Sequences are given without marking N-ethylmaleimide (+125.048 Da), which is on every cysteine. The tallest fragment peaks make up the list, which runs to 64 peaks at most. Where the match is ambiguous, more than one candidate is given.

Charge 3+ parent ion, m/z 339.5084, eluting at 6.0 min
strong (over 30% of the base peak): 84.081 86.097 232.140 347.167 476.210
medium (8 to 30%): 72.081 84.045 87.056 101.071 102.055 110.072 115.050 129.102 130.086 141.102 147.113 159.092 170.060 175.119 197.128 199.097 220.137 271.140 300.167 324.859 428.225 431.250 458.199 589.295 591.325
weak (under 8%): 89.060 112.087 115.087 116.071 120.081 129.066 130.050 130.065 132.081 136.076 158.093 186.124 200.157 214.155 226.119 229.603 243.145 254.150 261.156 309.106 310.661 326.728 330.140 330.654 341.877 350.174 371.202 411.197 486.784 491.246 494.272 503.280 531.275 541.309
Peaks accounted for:
86.097: Imm-L/I
232.140: y2
347.167: y3
476.210: y4
84.045: Imm-E-H2O
102.055: Imm-E
428.225: b3
101.071: Imm-Q
458.199: y4-H2O
300.167: b2
175.119: y1
589.295: y5
229.603: y4-H2O++
330.140: y3-NH3
158.093: y1-NH3
350.174: y6-H2O++
411.197: b3-NH3
112.087: Imm-R-NH3
541.309: b4
Assignment: GK[GG]QLEDGR
Probability correct: 99%
Other contenders: none close
Chemical formula: C40H69N15O16
Matched intensity: 46%
Bond coverage: 6 of 7
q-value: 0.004
Observed mass: 1015.503 Da
Stretches of unproven order: G1-K2

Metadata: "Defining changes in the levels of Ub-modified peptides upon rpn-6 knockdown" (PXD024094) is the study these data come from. Species of origin: Caenorhabditis elegans. Worms lysed in urea, trypsin digested, diGly (K-ε-GG) antibody enrichment of Ub-peptides, C18 StageTip cleanup, label-free LC-MS/MS on Q Exactive Plus. Conditions of this sample: material: whole worms; genotype: wild type; time: day 5 of adulthood; extract: diGly (K-ε-GG) peptide enrichment; treatment: vector RNAi (control). Protease used: trypsin. MS2 fragmentation method: HCD.